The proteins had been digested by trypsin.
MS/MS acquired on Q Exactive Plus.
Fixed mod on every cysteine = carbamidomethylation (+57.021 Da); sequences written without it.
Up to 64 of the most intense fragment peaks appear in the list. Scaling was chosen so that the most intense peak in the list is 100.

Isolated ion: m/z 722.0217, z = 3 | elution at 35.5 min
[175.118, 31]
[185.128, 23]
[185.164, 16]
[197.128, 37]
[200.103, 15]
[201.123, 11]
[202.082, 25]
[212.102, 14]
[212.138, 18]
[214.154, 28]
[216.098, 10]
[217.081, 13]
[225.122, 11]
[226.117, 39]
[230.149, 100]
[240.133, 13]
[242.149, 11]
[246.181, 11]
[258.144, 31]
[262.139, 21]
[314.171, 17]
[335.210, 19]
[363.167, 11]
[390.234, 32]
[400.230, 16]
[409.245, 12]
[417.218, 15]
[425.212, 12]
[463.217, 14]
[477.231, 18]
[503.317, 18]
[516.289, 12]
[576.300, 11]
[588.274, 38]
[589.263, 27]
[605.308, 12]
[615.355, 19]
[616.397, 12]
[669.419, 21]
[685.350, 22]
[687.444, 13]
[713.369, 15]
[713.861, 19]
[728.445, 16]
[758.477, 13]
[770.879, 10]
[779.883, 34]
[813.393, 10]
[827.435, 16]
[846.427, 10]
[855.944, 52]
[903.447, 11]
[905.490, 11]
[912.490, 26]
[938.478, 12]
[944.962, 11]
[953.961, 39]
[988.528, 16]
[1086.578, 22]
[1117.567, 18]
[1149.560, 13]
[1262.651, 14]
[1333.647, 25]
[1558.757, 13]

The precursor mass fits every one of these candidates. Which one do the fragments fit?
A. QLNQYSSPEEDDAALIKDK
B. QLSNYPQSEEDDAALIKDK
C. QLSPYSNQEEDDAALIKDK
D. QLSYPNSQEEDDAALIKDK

B, that is, QLSNYPQSEEDDAALIKDK.

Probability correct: 99%
Ion assignments: a2 at 214.154, b2-NH3 at 225.122, b2 at 242.149, y2 at 262.139, y3 at 390.234, b4-H2O at 425.212, y4 at 503.317, b5-H2O at 588.274, b5-NH3 at 589.263, y5 at 616.397, y6 at 687.444, y7 at 758.477, y14-H2O^2 at 770.879, y14^2 at 779.883, b7-H2O at 813.393, y9 at 988.528, y10 at 1117.567, y12 at 1333.647, y14 at 1558.757